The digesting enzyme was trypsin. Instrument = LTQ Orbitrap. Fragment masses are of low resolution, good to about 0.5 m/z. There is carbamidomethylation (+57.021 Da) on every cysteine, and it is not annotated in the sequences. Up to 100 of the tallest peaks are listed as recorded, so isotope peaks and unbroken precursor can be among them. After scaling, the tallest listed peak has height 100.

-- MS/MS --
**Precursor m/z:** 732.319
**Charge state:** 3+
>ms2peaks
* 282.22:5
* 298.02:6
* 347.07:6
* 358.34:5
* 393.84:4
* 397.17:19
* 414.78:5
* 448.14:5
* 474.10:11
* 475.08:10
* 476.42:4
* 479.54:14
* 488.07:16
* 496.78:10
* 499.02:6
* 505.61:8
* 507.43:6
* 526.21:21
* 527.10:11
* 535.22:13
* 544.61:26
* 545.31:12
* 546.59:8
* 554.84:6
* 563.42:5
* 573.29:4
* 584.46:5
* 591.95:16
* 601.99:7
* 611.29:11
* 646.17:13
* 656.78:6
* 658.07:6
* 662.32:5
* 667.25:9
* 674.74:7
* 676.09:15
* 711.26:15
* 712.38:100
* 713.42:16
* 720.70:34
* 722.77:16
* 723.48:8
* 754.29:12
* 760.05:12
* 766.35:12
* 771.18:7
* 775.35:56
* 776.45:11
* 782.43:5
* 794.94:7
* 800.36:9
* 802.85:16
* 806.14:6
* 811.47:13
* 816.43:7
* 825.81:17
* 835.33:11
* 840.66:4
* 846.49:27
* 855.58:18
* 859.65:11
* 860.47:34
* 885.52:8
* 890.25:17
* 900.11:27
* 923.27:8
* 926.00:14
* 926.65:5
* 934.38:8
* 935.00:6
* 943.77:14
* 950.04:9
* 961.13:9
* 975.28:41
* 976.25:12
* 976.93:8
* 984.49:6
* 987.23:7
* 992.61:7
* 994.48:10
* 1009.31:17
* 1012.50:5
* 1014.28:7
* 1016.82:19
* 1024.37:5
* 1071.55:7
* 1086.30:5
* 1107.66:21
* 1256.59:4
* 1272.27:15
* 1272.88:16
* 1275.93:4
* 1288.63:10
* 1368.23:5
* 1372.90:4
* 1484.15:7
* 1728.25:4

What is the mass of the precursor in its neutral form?
The neutral mass is 2193.935 Da, from (m/z − 1.00728) × 3.

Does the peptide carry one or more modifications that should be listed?
The answer is yes: phosphorylation on S12.

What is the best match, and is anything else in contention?
* QAFDEAIAELDS(+79.97)LGEESYK, probability 98%

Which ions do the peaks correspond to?
y6 at 712.38, b7 at 775.35, b9 at 975.28, b16(2+) at 900.11, b8 at 846.49, y4 at 526.21, y9 at 1107.66, y3 at 397.17, y14(2+) at 802.85, y6+i at 713.42, y12(2+) at 711.26, b9-H2O(2+) at 479.54, b17(2+) at 943.77, b15(2+) at 835.33, b7+i at 776.45, y8(2+) at 496.78, b17-H2O(2+) at 934.38, y8 at 992.61, b10-NH3 at 1071.55, b3 at 347.07, b6 at 662.32, b5-H2O at 573.29

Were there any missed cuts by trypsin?
None present.

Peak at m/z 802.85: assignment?
m/z 802.85 is identified as y14(2+), representing the last 14 residues (AIAELDSLGEESYK), charge 2+.